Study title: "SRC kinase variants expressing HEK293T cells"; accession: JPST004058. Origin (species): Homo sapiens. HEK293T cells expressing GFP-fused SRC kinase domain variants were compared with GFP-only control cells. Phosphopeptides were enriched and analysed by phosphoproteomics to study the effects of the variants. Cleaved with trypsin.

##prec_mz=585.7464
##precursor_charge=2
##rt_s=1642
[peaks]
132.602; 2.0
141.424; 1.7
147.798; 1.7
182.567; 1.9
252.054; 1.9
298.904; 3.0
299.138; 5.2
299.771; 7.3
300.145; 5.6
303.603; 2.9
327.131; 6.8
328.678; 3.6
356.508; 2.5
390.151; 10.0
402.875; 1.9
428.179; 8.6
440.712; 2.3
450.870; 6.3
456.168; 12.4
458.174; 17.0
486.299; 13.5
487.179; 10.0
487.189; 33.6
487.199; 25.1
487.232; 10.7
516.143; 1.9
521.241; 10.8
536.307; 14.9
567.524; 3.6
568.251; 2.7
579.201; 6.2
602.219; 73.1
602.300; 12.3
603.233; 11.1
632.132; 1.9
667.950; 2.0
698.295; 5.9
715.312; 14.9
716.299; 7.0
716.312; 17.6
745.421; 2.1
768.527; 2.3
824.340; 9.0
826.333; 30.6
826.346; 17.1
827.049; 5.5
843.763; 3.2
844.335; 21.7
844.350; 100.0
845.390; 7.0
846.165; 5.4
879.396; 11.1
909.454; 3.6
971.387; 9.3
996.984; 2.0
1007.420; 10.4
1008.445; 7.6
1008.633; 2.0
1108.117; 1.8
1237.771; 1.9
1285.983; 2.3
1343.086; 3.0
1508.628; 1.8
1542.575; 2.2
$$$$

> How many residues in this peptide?
Residue count: 8.

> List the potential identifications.
YYELDPY[Phospho]K
P(correct): 90%
Runners-up: none

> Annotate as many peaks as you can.
487.20: y(3)+; 602.22: y(4)+; 715.31: y(5)+; 844.35: y(6)+; 1007.42: y(7)+; 327.13: b(2)+; 456.17: b(3)+; 826.33: y(6)-H2O+; 299.14: a(2)+; 428.18: a(3)+

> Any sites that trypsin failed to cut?
Missed sites: 0.

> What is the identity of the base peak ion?
m/z 844.350 is identified as y(6)+, representing the last 6 residues (ELDPYK), charge 1+.

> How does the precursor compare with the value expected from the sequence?
From the calculated m/z, 585.7414, an error of +8.6 ppm follows.